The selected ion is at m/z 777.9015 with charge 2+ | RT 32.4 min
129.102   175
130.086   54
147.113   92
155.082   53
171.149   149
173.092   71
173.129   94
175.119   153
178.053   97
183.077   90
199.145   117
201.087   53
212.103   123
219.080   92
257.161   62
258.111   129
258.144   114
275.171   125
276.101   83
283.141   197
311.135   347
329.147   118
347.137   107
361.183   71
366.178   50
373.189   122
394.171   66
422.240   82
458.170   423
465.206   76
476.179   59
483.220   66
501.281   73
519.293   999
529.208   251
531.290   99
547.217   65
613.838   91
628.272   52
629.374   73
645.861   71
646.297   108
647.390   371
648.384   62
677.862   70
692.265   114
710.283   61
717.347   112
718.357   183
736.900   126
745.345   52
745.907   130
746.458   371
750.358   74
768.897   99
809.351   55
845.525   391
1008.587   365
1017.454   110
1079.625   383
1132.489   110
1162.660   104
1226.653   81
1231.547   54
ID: EAGAM[Oxidation]AYVVKPFQK
Certainty: almost certain
Theoretical neutral mass: 1553.7912 Da; Precursor mass error: -1.8 ppm; Share of listed intensity explained: 73%; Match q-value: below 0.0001; Observed mass: 1553.788 Da; Stretches of unproven order: E1-A2
Explained peaks:
129.102   175 y1-H2O
130.086   54 y1-NH3
147.113   92 y1
155.082   53 none
171.149   149 none
173.092   71 a2
173.129   94 none
175.119   153 none
178.053   97 none
183.077   90 b2-H2O
199.145   117 none
201.087   53 b2
212.103   123 none
219.080   92 AM[Oxidation] internal
257.161   62 y2-H2O
258.111   129 b3
258.144   114 y2-NH3
275.171   125 y2
276.101   83 GAM[Oxidation] internal
283.141   197 none
311.135   347 b4-H2O
329.147   118 b4
347.137   107 AGAM[Oxidation] internal
361.183   71 none
366.178   50 none
373.189   122 PFQ internal
394.171   66 none
422.240   82 y3
458.170   423 b5-H2O
465.206   76 none
476.179   59 b5
483.220   66 b6-CH4SO
501.281   73 y4-H2O
519.293   999 y4
529.208   251 b6-H2O
531.290   99 none
547.217   65 b6
613.838   91 y10++
628.272   52 none
629.374   73 none
645.861   71 y12-CH4SO++
646.297   108 none
647.390   371 y5
648.384   62 none
677.862   70 y12++
692.265   114 b7-H2O
710.283   61 b7
717.347   112 none
718.357   183 none
736.900   126 none
745.345   52 none
745.907   130 p-CH4SO++
746.458   371 y6
750.358   74 none
768.897   99 p-H2O++
809.351   55 b8
845.525   391 y7
1008.587   365 y8
1017.454   110 none
1079.625   383 y9
1132.489   110 none
1162.660   104 y10-CH4SO
1226.653   81 y10
1231.547   54 none
Another precursor seems to contribute: VVVDKENTTIVDGGGEADAVADR, 3+, precursor 777.39. Ions: 175.119 = y1 | 199.145 = b2 | 361.183 = y3 | 531.290 = y5 | 1017.454 = y11 | 1132.489 = y12

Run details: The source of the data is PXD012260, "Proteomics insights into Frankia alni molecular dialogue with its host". Sample source (organism): Frankia alni ACN14a. Experimental condition: strain: ACN14a. The digest was prepared with trypsin. Data acquired on Q Exactive.